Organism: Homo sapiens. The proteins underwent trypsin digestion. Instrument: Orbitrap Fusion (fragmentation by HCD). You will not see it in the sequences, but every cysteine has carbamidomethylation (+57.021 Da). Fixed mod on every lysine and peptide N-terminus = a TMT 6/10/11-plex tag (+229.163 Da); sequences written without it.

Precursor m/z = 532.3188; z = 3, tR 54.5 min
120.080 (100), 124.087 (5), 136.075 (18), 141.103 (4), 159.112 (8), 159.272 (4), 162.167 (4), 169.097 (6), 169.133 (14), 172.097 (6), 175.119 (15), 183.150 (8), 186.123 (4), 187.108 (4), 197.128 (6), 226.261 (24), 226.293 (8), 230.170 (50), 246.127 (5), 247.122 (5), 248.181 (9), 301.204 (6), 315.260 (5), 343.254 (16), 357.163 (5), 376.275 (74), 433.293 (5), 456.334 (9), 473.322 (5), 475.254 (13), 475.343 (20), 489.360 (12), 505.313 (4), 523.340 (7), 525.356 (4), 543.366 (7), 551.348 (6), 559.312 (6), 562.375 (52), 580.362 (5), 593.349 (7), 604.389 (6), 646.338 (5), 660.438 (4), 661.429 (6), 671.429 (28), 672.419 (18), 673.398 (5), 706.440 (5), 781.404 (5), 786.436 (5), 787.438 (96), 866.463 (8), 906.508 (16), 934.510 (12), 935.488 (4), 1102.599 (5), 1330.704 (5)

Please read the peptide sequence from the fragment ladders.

The precursor appears at m/z 532.3188 with charge 3+; its neutral mass is 1593.935 Da.

y ladder, read from the C-terminal end, beginning with water plus a proton (19.018):
y1 376.275: +357.257 = K(+229.16)
y2 475.343: +99.068 = V
y3 562.375: +87.032 = S
MH+ - last y ion: 1032.57 = a gap of unknown composition

The b-ion series, read from the N-terminus, with a start of 1.007 (one proton):
b1 343.254: +342.247 = L/I with the terminal +229.16
b2 456.334: +113.080 = L/I
b3 543.366: +87.032 = S
b4 672.419: +129.053 = E
b5 787.438: +115.019 = D
b6 934.510: +147.072 = F

Between the cleavages of b 934.510 and y 562.375, by the precursor mass: 99.06 = V

The match is LLSEDFVSVK (calculated mass 1593.938 Da). The masses do not tell L from I, so that choice is not read from the ladders.

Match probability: 99%
Marked peaks:
m/z 376.275: y1
m/z 475.343: y2
m/z 562.375: y3
m/z 343.254: b1
m/z 456.334: b2
m/z 543.366: b3
m/z 672.419: b4
m/z 787.438: b5
m/z 934.510: b6
m/z 906.508: y6-NH3
m/z 525.356: b3-H2O
m/z 1102.599: b8-H2O
m/z 315.260: a1
m/z 159.112: internal VS-CO
m/z 169.097: internal VS-H2O
m/z 187.108: internal VS
m/z 120.080: Imm-F
m/z 230.170: cleaved tag